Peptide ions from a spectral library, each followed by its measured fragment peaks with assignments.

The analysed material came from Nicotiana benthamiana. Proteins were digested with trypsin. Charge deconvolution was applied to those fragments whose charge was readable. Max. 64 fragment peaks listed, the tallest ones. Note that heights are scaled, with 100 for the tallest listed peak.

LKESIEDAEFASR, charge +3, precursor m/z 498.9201
102.055 31 Imm-E
110.072 5
120.081 51 Imm-F
129.102 60
130.086 9
136.076 26
147.113 18
157.133 34
158.092 7 y1-17
159.076 11
159.092 11
173.128 10
175.119 25 y1
185.128 77
185.165 25
187.071 9
201.087 9
201.123 8
213.160 9
226.155 12
231.113 5
240.632 7 y4(2+)
242.186 6 b2
244.165 50
245.124 6 y2-17
253.191 11
258.145 7
262.151 24 y2
298.212 37
312.155 7
315.163 9
332.193 18
333.188 51 y3
371.229 5 b3
381.224 12
447.219 15
480.256 100 y4
490.769 7
537.266 9
543.350 7 a5
544.272 28
566.340 6
571.263 11
571.345 6 b5
583.283 9
591.288 12 y5-18
601.294 99
609.299 47 y5
680.338 19 y6
684.346 15
700.362 51
727.388 12
752.406 6
755.383 61
795.362 16 y7
813.446 29
815.414 18 b7
867.432 15
884.482 17
886.451 7 b8
998.542 86
1023.520 6
1138.549 6
1209.585 8
Confidence in the match: high, 99%

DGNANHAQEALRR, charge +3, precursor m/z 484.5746
101.071 4 Imm-Q
102.055 4 Imm-E
110.072 23 Imm-H
112.087 8 Imm-R-17
127.050 16
129.102 15
136.076 6
145.061 22 a2
147.113 7
155.045 5 b2-18
158.092 7 y1-17
172.072 10 int. GN
173.056 29 b2
175.119 43 y1
186.087 6 int. NA
209.103 5 int. HA
214.491 21
252.062 5
252.109 4 int. NH
269.088 13 b3-18
287.098 30 b3
315.203 4
323.146 4 int. ANH
327.518 6
354.181 12
358.135 7 b4
409.219 6
427.223 10 y11(3+)
427.277 5 y3-17
472.895 12
478.571 10 precursor-18(3+)
482.260 7 y8-17(2+)
515.341 33 y4
627.357 6 y5-17
644.385 4 y5
655.376 7
665.324 5
673.838 6
772.441 12 y6
826.453 8 y7-17
843.479 59 y7
980.538 87 y8
990.525 4
1060.526 15
1077.554 19 y9-17
1094.581 93 y9
1148.591 28 y10-17
1165.618 100 y10
1175.602 18
1228.581 11
1245.606 25
1262.634 23 y11-17
1279.661 48 y11
1290.629 10
1302.630 7
1319.656 32 y12-17
1336.682 40 y12
1347.652 51
1374.662 8
1392.675 4
1399.647 5
1417.664 19
1434.684 50
1451.709 47 precursor
Confidence in the match: high, 99%

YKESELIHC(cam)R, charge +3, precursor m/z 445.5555
102.055 8 Imm-E
110.072 10 Imm-H
112.087 2 Imm-R-17
120.081 8
129.102 67
130.086 5
136.076 42 Imm-Y
141.102 2
143.118 3
147.113 10
149.045 6
158.092 2 y1-17
167.055 14
173.128 3
175.119 13 y1
183.113 4
187.144 3
189.087 3
197.128 4
199.071 3
199.180 2
201.123 7
213.123 2
215.139 6
217.082 4
223.063 2
225.043 4
229.118 5
236.608 9 y3(2+)
240.134 3
243.134 3
247.144 3
275.138 3 b2-17
283.128 3
283.887 3
292.165 2 b2
328.114 4 int. ESE-18
335.149 11 y2
341.016 8
342.996 3
346.124 3 int. ESE
359.027 100
402.246 3
429.087 8
441.198 2
472.208 31 y3
519.289 3
585.293 28 y4
586.799 3
629.289 3
637.283 3 b5
650.257 10
660.392 8
663.342 9
698.377 10 y5
750.367 2 b6
778.369 8
779.298 3
827.418 3 y6
835.387 3
872.447 2
914.451 9 y7
1025.483 9 y8-18
1043.493 10 y8
Confidence in the match: high, 99%

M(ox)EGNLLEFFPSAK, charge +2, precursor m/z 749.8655
101.071 11
102.055 11 Imm-E
110.072 5
120.081 18 Imm-F
123.081 5
129.102 21 y1-18
130.086 9 y1-17
131.082 4
136.076 12
146.060 5
147.113 16 y1
169.097 4
172.071 7 int. GN
175.119 15
183.149 5
185.092 17 int. PS
195.076 6
197.128 4
200.139 12 y2-18
201.123 5 y2-17
213.299 34
213.306 6
218.150 11 y2
219.113 6
228.134 6 int. NL
242.150 5
243.134 7 int. LE
249.090 16 a2
259.075 11 b2-18
262.085 7
270.108 6 b3-64
272.160 7
273.119 5
277.085 23 b2
288.119 9
301.115 6 int. EGN
305.181 8 y3
325.187 6
334.107 7 b3
355.197 5
383.192 11
384.223 8 y4-18
401.203 4
402.234 100 y4
424.183 5
431.123 4 b4-17
448.149 16 b4
454.230 5
472.240 9
486.271 24
497.236 6 b5-64
549.303 28 y5
561.232 11 b5
601.298 6
696.371 21 y6
730.340 6
825.414 34 y7
873.467 7
938.498 42 y8
974.514 5
1051.583 8 y9
1108.468 7
1165.624 8 y10
1222.644 21 y11
Confidence in the match: high, 99%

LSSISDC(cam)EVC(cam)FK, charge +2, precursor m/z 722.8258
101.071 5
102.055 4 Imm-E
110.072 3
120.081 7 Imm-F
129.102 10 y1-18
130.065 5
130.086 6 y1-17
133.043 2 Imm-C(cam)
136.076 15
147.113 14 y1
155.118 8
157.134 3
159.077 7
159.092 2
169.097 3
171.113 2
173.129 51 a2
175.071 3 int. SS
175.119 6
183.113 12 b2-18
185.128 2
187.071 6
187.144 9
199.181 3
201.123 32 b2
213.483 8
213.495 2
215.139 3
225.123 2
242.114 3
242.150 4
252.135 17
270.145 54 b3-18
278.113 2
279.097 3
288.155 13 b3
294.181 10 y2
316.114 3
355.234 6
357.177 5
373.244 7
383.228 6 b4-18
385.172 3
389.148 3 int. C(cam)EV
454.212 32 y3
492.139 3 int. SDC(cam)E
537.267 2
553.280 11 y4
560.279 7
591.209 4
682.323 7 y5
751.240 3
798.378 6
842.354 22 y6
878.437 3
927.420 3
957.381 23 y7
1026.403 3 y8-18
1044.413 100 y8
1157.498 14 y9
1226.519 9 y10-18
1244.529 20 y10
1331.563 8 y11
1589.792 2
Confidence in the match: high, 99%